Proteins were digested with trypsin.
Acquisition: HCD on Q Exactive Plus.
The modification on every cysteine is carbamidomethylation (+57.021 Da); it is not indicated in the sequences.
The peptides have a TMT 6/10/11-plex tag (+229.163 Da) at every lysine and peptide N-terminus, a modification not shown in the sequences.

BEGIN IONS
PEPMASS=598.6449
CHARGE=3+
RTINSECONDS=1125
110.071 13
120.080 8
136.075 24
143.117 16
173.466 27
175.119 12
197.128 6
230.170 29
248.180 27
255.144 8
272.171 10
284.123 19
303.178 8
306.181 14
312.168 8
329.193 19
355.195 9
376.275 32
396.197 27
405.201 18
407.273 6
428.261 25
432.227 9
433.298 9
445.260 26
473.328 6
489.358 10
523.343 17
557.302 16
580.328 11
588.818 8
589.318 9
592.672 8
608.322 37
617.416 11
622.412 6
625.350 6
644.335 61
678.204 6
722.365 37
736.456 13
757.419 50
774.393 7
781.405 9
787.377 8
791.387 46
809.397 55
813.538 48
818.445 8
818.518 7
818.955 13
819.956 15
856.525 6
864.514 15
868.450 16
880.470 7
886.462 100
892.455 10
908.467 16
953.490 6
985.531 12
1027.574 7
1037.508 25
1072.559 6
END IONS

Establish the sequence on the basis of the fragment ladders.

Precursor m/z = 598.6449, charge = 3+, neutral mass = 1792.913 Da.

y series from the C-terminal end, starting value H2O + H+ (19.018):
y1 175.119: +156.101 = R
y2 272.171: +97.052 = P
y3 329.193: +57.022 = G
y4 428.261: +99.068 = V
y5 557.302: +129.041 = E
y6 644.335: +87.033 = S
y7 757.419: +113.084 = L/I
y8 886.462: +129.043 = E
y9 985.531: +99.069 = V
y10 1072.559: +87.028 = S
End of the y ladder to MH+: 721.36 = an open gap

Beginning at a proton (1.007), read the b ions from the N-terminus:
b2 445.260: +444.253 = a gap that could be N + T, or Q + S, after taking off the terminal +229.16
b3 608.322: +163.062 = Y
b4 722.365: +114.043 = N
b5 809.397: +87.032 = S
b6 908.467: +99.070 = V
b7 1037.508: +129.041 = E

That gives [444.253]YNSVELSEVGPR; these steps do not settle the rest. I and L are not distinguished.

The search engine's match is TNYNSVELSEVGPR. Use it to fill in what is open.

The gap of 444.253 is [TMT6plex]-TN, calculated 444.254.
The peptide's calculated mass is 1792.916 Da.

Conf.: 0.99
Annotated peaks:
* 175.119 = y1 +R
* 272.171 = y2 +P
* 329.193 = y3 +G
* 428.261 = y4 +V
* 557.302 = y5 +E
* 644.335 = y6 +S
* 757.419 = y7 +L
* 886.462 = y8 +E
* 985.531 = y9 +V
* 1072.559 = y10 +S
* 445.260 = b2 +TN
* 608.322 = b3 +Y
* 722.365 = b4 +N
* 809.397 = b5 +S
* 908.467 = b6 +V
* 1037.508 = b7 +E
* 255.144 = y2-NH3
* 312.168 = y3-NH3
* 868.450 = y8-H2O
* 791.387 = b5-H2O
* 580.328 = a3
* 781.405 = a5
* 880.470 = a6
* 136.075 = imm(Y)
* 230.170 = tag ion